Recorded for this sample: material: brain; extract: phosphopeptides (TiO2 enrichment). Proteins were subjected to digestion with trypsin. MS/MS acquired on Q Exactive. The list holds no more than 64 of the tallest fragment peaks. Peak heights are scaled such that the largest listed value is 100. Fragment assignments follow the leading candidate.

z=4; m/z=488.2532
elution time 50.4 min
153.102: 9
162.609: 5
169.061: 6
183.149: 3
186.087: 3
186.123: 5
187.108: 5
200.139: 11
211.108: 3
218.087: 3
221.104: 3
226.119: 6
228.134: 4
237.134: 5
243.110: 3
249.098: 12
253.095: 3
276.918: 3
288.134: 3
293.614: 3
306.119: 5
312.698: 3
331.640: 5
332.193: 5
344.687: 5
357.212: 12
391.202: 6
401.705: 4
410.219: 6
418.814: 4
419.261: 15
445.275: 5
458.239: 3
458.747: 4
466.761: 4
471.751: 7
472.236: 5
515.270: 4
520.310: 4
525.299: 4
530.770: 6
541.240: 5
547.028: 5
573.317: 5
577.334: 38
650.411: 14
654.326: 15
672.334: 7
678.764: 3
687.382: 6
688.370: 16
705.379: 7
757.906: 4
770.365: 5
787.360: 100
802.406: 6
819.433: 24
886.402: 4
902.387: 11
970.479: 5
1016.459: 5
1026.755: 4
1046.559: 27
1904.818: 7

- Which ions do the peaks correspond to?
  y4 419.261
y5 520.310
y6 577.334
y8 819.433
y8++ 410.219
y9++ 466.761
y10 1046.559
y11++ 573.317
y7-NH3 688.370
y7-NH3++ 344.687
y8-NH3 802.406
y8-NH3++ 401.705
y10-NH3++ 515.270
b2-H2O 169.061
b6-H2O 672.334
b7-H2O 787.360
int(QG) 186.087
int(GK) 186.123
int(NL-CO) 200.139
int(NL) 228.134
int(NQ) 243.110
int(DKL) 357.212

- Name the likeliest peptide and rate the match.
  EGFDKLDVNLNQGTSGKK 0.99

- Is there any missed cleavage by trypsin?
  Cleavage did not occur after K5 and K17; the total is 2.